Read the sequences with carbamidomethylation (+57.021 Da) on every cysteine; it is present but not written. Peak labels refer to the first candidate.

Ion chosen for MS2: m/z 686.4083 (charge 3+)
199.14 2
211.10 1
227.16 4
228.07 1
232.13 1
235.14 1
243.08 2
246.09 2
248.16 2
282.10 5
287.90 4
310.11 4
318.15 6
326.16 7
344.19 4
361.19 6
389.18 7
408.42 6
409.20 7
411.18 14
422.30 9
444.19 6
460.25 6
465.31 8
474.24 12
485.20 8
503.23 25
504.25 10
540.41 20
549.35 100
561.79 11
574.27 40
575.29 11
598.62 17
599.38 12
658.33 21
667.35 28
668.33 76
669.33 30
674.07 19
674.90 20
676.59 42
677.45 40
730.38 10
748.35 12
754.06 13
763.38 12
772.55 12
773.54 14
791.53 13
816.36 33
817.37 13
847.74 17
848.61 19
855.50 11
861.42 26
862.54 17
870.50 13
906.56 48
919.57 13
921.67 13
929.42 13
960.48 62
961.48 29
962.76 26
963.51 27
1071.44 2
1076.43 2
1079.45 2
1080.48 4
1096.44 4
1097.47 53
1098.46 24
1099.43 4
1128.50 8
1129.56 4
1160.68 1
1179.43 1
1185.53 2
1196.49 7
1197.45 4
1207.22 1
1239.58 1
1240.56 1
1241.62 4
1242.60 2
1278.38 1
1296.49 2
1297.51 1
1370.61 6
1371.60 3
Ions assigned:
m/z 318.15: y2
m/z 389.18: y3
m/z 503.23: y4
m/z 574.27: y5
m/z 344.19: y6^2+
m/z 816.36: y7
m/z 929.42: y8
m/z 465.31: y8^2+
m/z 1097.47: y10
m/z 549.35: y10^2+
m/z 1196.49: y11
m/z 763.38: y14^2+
m/z 906.56: y17^2+
m/z 963.51: y18^2+
m/z 246.09: b2
m/z 748.35: b7
m/z 861.42: b8
m/z 960.48: b9
m/z 1128.50: b11
m/z 1241.62: b12
m/z 1370.61: b13
m/z 870.50: b17^2+
m/z 485.20: y4-H2O
m/z 1080.48: y10-NH3
m/z 540.41: y10-H2O^2+
m/z 754.06: y14-H2O^2+
m/z 730.38: b7-H2O
m/z 598.62: y11^2+ or y17-H2O^3+
m/z 504.25: y4 iso1
m/z 575.29: y5 iso1
m/z 817.37: y7 iso1
m/z 862.54: b8 iso1
m/z 961.48: b9 iso1
m/z 1098.46: y10 iso1
m/z 1129.56: b11 iso1
m/z 1197.45: y11 iso1
m/z 1242.60: b12 iso1
m/z 1371.60: b13 iso1
Best match: K(+4.03)ISSIQSIVPALEIANAHR(+6.02)
Assignment confidence: high
PTMs: a SILAC label on K1 and a heavy SILAC label on R19; Elemental formula: C84[13C]6H151[2H]4N27O27; Mass error: -0.4 ppm; Intensity explained: 56%; Backbone bonds with an ion: 13 of 18; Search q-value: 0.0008; Protein match: 60 kDa heat shock protein, mitochondrial (HSPD1, P10809); Residues: 250-268; Observed mass: 2056.203 Da

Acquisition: Organism(s): Homo sapiens. Sample conditions: strain: 293T; material: cell lysate; extract: streptavidin affinity purification. Proteins were subjected to digestion with trypsin. Note that the instrument was LTQ Orbitrap Velos. Fragment masses are of low resolution, good to about 0.5 m/z.